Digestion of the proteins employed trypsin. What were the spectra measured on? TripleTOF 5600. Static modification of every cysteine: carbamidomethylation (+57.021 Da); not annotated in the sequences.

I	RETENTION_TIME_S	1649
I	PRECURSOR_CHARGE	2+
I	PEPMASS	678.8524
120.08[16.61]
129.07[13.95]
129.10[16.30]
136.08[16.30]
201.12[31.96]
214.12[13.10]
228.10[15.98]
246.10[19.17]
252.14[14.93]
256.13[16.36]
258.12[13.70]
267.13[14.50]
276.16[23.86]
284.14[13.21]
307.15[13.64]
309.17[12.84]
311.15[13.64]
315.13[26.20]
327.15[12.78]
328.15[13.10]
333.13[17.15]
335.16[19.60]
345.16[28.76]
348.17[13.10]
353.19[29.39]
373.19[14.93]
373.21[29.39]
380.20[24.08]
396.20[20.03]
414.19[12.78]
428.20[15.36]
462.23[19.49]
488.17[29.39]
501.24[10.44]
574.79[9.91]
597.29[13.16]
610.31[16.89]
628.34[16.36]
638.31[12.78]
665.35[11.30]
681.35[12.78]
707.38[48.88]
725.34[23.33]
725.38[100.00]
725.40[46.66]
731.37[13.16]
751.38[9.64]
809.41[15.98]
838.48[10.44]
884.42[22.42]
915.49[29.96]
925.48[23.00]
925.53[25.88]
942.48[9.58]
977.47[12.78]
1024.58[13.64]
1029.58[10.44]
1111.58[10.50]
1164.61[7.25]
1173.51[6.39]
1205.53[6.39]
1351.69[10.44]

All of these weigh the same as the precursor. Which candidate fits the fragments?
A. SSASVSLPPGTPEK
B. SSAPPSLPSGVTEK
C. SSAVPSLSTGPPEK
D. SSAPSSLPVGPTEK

A, sequence SSASVSLPPGTPEK.

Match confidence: 99%
Peak assignments: 725.38 -> y7; 707.38 -> y7-18; 353.19 -> int(PPGT); 373.21 -> y3; 315.13 -> b4-18; 276.16 -> y2; 925.48 -> y9; 628.34 -> y6; 129.10 -> y1-18; 228.10 -> b3-18; 252.14 -> int(PPG); 1024.58 -> y10; 414.19 -> b5-18; 1111.58 -> y11; 501.24 -> b6-18; 838.48 -> y8; 1164.61 -> y12-18